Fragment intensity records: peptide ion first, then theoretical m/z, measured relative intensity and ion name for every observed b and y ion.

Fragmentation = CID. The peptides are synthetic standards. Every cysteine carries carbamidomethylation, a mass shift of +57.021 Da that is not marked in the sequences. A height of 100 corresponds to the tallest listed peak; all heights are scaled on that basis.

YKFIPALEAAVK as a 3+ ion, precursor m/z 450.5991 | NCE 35
* 147.113;4 y1
* 159.113;1 y3++
* 194.631;1 y4++
* 220.121;1 b3++
* 246.181;3 y2
* 259.153;1 y5++
* 292.166;2 b2
* 315.695;33 y6++
* 317.218;7 y3
* 325.189;11 b5++
* 351.213;1 y7++
* 360.708;30 b6++
* 388.255;24 y4
* 399.740;58 y8++
* 417.250;38 b7++
* 439.234;6 b3
* 456.282;1 y9++
* 481.771;17 b8++
* 517.289;65 b9++
* 517.298;65 y5
* 529.816;2 y10++
* 552.318;100 b4
* 593.863;2 y11++
* 602.342;10 b11++
* 630.382;36 y6
* 649.371;1 b5
* 701.419;11 y7
* 720.408;25 b6
* 798.472;4 y8
* 833.492;3 b7
* 962.535;1 b8
* 1033.572;1 b9
* 1058.625;1 y10

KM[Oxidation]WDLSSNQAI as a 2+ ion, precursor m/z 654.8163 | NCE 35
* 203.139;3 y2
* 276.138;2 b2
* 331.198;3 y3
* 389.184;1 b6++
* 432.700;1 b7++
* 445.241;3 y4
* 462.217;5 b3
* 489.721;4 b8++
* 532.273;12 y5
* 553.750;29 b9++
* 577.244;8 b4
* 589.269;100 b10++
* 619.305;21 y6
* 690.328;31 b5
* 732.389;5 y7
* 777.360;15 b6
* 847.416;4 y8
* 864.392;6 b7
* 978.435;7 b8
* 1033.495;3 y9
* 1106.494;14 b9
* 1177.531;3 b10
* 1180.530;1 y10

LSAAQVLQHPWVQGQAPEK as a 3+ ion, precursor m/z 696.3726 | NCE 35
* 201.123;1 b2
* 222.626;1 y4++
* 272.160;3 b3
* 276.155;1 y2
* 315.166;4 y6++
* 343.198;7 b4
* 373.208;5 y3
* 379.196;3 y7++
* 428.730;2 y8++
* 444.245;3 y4
* 471.256;8 b5
* 474.767;1 b9++
* 523.293;1 b10++
* 570.296;30 y10++
* 570.325;30 b6
* 572.304;3 y5
* 616.333;4 b11++
* 629.325;24 y6
* 638.825;34 y11++
* 665.867;12 b12++
* 683.409;8 b7
* 702.855;3 y12++
* 729.896;6 b13++
* 757.384;13 y7
* 758.407;8 b14++
* 759.397;100 y13++
* 808.931;76 y14++
* 811.467;8 b8
* 822.436;1 b15++
* 856.452;7 y8
* 872.960;60 y15++
* 906.481;1 b17++
* 908.479;52 y16++
* 943.997;90 y17++
* 948.526;11 b9
* 971.003;1 b18++
* 987.513;31 y18++
* 1042.532;3 y9
* 1045.579;1 b10
* 1139.584;12 y10
* 1231.658;1 b11
* 1276.643;1 y11
* 1330.727;1 b12
* 1515.807;1 b14
* 1517.786;1 y13

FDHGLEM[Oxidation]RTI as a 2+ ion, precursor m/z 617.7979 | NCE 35
* 233.150;1 y2
* 263.103;1 b2
* 333.168;1 y5++
* 350.158;1 b6++
* 389.251;3 y3
* 400.162;10 b3
* 418.221;1 y7++
* 457.183;3 b4
* 486.750;100 y8++
* 501.727;5 b8++
* 536.286;11 y4
* 544.264;7 y9++
* 552.251;13 b9++
* 570.267;10 b5
* 665.329;12 y5
* 699.310;8 b6
* 778.413;7 y6
* 835.434;31 y7
* 846.345;2 b7
* 972.493;2 y8
* 1002.446;1 b8
* 1087.520;1 y9
* 1103.494;1 b9

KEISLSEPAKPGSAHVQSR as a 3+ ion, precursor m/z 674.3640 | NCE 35
* 245.143;1 y4++
* 258.145;5 b2
* 262.151;5 y2
* 286.176;1 b5++
* 349.191;1 y6++
* 371.229;9 b3
* 390.210;6 y3
* 392.707;3 y7++
* 394.213;1 b7++
* 421.217;4 y8++
* 458.261;4 b4
* 469.744;48 y9++
* 478.258;1 b9++
* 489.278;10 y4
* 533.791;8 y10++
* 542.306;2 b10++
* 569.310;4 y11++
* 571.345;15 b5
* 590.832;3 b11++
* 617.836;36 y12++
* 626.337;23 y5
* 658.377;7 b6
* 662.859;19 b13++
* 682.357;2 y13++
* 697.374;7 y6
* 698.378;4 b14++
* 725.873;48 y14++
* 766.907;5 b15++
* 782.416;21 y15++
* 784.406;6 y7
* 787.420;24 b7
* 816.441;5 b16++
* 825.932;65 y16++
* 841.427;32 y8
* 880.471;8 b17++
* 882.474;81 y17++
* 884.472;1 b8
* 923.987;2 b18++
* 938.480;100 y9
* 946.995;88 y18++
* 955.509;27 b9
* 1066.575;4 y10
* 1083.604;19 b10
* 1137.612;1 y11
* 1180.657;1 b11
* 1234.665;3 y12
* 1237.679;1 b12
* 1324.711;1 b13
* 1363.708;1 y13
* 1395.748;1 b14
* 1450.740;1 y14
* 1631.875;1 b16

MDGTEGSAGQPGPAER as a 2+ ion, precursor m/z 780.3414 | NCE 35
* 247.075;1 b2
* 304.096;1 b3
* 304.162;1 y2
* 375.199;1 y3
* 405.144;1 b4
* 406.206;1 y8++
* 472.251;4 y4
* 485.241;1 y10++
* 529.273;4 y5
* 534.186;2 b5
* 578.273;1 y12++
* 591.208;1 b6
* 626.326;100 y6
* 657.308;3 y14++
* 678.240;2 b7
* 714.821;1 y15++
* 749.277;6 b8
* 754.384;7 y7
* 806.299;2 b9
* 811.406;20 y8
* 882.443;9 y9
* 934.357;33 b10
* 969.475;6 y10
* 1026.496;16 y11
* 1031.410;1 b11
* 1088.431;2 b12
* 1155.539;4 y12
* 1185.484;1 b13
* 1256.521;2 b14
* 1256.587;2 y13
* 1313.608;1 y14
* 1385.564;2 b15
* 1428.635;1 y15

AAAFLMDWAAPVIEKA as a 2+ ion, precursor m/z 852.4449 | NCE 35
* 347.193;9 y3
* 361.187;2 b4
* 399.740;1 y8++
* 460.277;17 y4
* 474.271;7 b5
* 559.345;1 y5
* 605.312;9 b6
* 656.398;100 y6
* 672.355;1 y12++
* 720.339;8 b7
* 727.435;67 y7
* 745.889;7 y13++
* 781.408;5 y14++
* 798.472;29 y8
* 807.921;6 b15++
* 816.926;7 y15++
* 906.418;20 b8
* 977.455;50 b9
* 984.551;15 y9
* 1048.492;68 b10
* 1099.578;20 y10
* 1145.545;1 b11
* 1230.619;19 y11
* 1244.613;18 b12
* 1343.703;6 y12
* 1357.697;14 b13
* 1486.740;13 b14
* 1490.771;1 y13
* 1561.808;1 y14

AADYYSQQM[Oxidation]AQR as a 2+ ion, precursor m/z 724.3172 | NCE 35
* 258.108;8 b3
* 303.178;6 y2
* 374.215;16 y3
* 389.187;1 y6++
* 421.172;11 b4
* 432.703;2 y7++
* 514.235;21 y8++
* 521.250;25 y4
* 584.235;38 b5
* 595.767;41 y9++
* 649.309;45 y5
* 653.280;29 y10++
* 671.267;18 b6
* 688.799;3 y11++
* 777.367;45 y6
* 799.326;17 b7
* 864.399;100 y7
* 927.384;12 b8
* 1027.463;60 y8
* 1074.420;13 b9
* 1145.457;9 b10
* 1190.526;4 y9
* 1273.515;17 b11
* 1305.553;2 y10

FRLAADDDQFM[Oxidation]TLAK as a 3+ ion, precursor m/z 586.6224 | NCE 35
* 166.121;1 y3++
* 209.134;1 b3++
* 216.644;1 y4++
* 218.150;17 y2
* 280.171;1 b5++
* 290.162;1 y5++
* 304.177;5 b2
* 331.234;7 y3
* 337.685;4 b6++
* 363.696;21 y6++
* 395.198;9 b7++
* 417.261;5 b3
* 427.726;14 y7++
* 432.282;32 y4
* 452.712;42 b8++
* 485.239;18 y8++
* 488.298;13 b4
* 516.741;70 b9++
* 542.753;6 y9++
* 559.335;23 b5
* 579.317;38 y5
* 590.275;1 b10++
* 600.266;3 y10++
* 635.785;5 y11++
* 663.793;21 b11++
* 671.303;1 y12++
* 674.362;19 b6
* 714.317;14 b12++
* 726.385;100 y6
* 770.859;26 b13++
* 789.389;30 b7
* 805.896;1 y14++
* 806.377;79 b14++
* 854.444;14 y7
* 904.416;16 b8
* 969.471;3 y8
* 1032.474;13 b9
* 1084.498;1 y9
* 1179.543;1 b10
* 1199.525;1 y10
* 1270.562;1 y11
* 1326.578;1 b11
* 1427.626;1 b12

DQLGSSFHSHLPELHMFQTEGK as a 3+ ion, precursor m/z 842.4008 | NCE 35
* 244.093;6 b2
* 281.645;1 y5++
* 333.177;1 y3
* 355.179;2 y6++
* 357.177;3 b3
* 414.198;1 b4
* 434.225;5 y4
* 480.215;2 b9++
* 489.229;7 y8++
* 501.230;7 b5
* 545.771;5 y9++
* 548.744;5 b10++
* 562.283;3 y5
* 588.262;3 b6
* 605.286;6 b11++
* 610.292;4 y10++
* 658.819;32 y11++
* 709.352;18 y6
* 715.361;17 y12++
* 718.334;9 b13++
* 735.331;10 b7
* 774.876;11 b14++
* 827.406;19 y14++
* 872.390;8 b8
* 895.936;11 y15++
* 908.925;5 b16++
* 959.422;4 b9
* 969.470;13 y16++
* 977.451;15 y8
* 982.460;4 b17++
* 1012.986;11 y17++
* 1046.489;5 b18++
* 1056.502;17 y18++
* 1085.013;100 y19++
* 1090.535;9 y9
* 1096.481;9 b10
* 1141.555;70 y20++
* 1161.534;23 b20++
* 1190.045;6 b21++
* 1205.584;2 y21++
* 1209.565;24 b11
* 1219.578;1 y10
* 1306.617;2 b12
* 1316.630;20 y11
* 1429.714;2 y12
* 1435.660;3 b13
* 1548.744;1 b14
* 1566.773;1 y13
* 1653.805;1 y14

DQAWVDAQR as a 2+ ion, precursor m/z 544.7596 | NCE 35
* 175.119;3 y1
* 244.093;53 b2
* 245.124;4 y4++
* 294.659;1 y5++
* 303.178;7 y2
* 315.130;48 b3
* 374.215;12 y3
* 387.698;1 y6++
* 423.217;3 y7++
* 487.246;3 y8++
* 489.242;62 y4
* 501.209;50 b4
* 588.310;100 y5
* 600.278;30 b5
* 715.305;5 b6
* 774.389;74 y6
* 786.342;3 b7
* 845.426;80 y7
* 914.400;5 b8
* 973.485;1 y8

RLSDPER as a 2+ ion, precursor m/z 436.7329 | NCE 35
* 175.119;20 y1
* 270.192;2 b2
* 302.140;1 y5++
* 304.162;92 y2
* 349.677;1 b6++
* 357.224;1 b3
* 358.682;1 y6++
* 401.214;2 y3
* 472.251;2 b4
* 569.304;100 b5
* 603.273;6 y5
* 698.347;22 b6
* 716.357;3 y6